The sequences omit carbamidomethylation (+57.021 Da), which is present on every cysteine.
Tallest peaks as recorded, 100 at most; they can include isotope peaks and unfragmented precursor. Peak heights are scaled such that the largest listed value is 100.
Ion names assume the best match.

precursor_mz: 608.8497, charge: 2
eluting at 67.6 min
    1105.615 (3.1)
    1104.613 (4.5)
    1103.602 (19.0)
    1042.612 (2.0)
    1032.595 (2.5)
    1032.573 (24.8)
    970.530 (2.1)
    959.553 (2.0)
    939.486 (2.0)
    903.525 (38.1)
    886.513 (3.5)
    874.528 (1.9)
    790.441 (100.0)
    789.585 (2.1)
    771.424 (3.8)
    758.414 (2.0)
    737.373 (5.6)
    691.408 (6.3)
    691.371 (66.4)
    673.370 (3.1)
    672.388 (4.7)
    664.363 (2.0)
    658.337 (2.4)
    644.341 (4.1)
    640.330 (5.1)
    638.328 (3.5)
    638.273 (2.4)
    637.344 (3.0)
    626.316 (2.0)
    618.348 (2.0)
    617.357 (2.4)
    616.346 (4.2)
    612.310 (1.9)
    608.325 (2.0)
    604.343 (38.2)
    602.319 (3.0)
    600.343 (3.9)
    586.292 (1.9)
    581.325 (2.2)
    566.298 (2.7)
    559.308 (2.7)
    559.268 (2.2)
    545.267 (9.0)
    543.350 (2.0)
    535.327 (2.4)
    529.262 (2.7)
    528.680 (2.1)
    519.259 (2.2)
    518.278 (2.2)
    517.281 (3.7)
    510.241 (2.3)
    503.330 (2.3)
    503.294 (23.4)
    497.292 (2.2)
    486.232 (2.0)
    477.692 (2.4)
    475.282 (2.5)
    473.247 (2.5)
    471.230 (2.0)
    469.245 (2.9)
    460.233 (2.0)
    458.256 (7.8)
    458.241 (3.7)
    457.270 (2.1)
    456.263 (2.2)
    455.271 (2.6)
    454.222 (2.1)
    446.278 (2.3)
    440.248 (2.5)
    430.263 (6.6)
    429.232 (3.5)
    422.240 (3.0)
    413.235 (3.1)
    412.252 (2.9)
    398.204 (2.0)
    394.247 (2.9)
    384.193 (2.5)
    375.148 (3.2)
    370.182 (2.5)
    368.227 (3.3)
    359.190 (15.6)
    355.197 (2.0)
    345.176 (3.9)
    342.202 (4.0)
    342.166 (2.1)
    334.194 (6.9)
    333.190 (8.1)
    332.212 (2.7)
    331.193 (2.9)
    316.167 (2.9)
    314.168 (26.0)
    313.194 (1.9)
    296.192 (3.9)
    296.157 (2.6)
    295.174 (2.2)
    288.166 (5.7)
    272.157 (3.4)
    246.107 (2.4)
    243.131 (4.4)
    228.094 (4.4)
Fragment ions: 333.190: y2 +WK | 446.278: y3 +L | 503.294: y4 +G | 604.343: y5 +T | 691.371: y6 +S | 790.441: y7 +V | 903.525: y8 +I | 1032.573: y9 +E | 1103.602: y10 +A | 314.168: b3 +LAE | 771.424: b8 | 316.167: y2-NH3 | 673.370: y6-H2O | 296.157: b3-H2O | 243.131: int(EI) | 246.107: int(STG) | 272.157: int(TGL) | 342.202: int(EIV) | 345.176: int(VSTG) | 359.190: int(STGL) | 413.235: int(AEIV) | 429.232: int(EIVS) | 1104.613: y10 13C | 1105.615: y10 13C2
Candidates:
#1 LAEIVSTGLWK, 99%
Chemical formula: C57H93N13O16; Backbone bonds with an ion: 9 of 10; Measured neutral mass: 1215.685 Da

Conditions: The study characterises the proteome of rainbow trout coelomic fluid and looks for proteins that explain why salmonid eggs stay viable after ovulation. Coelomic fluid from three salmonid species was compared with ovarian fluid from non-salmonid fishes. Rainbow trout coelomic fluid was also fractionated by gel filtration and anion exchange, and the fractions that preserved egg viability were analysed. Digestion: trypsin. The instrument used was timsTOF Pro.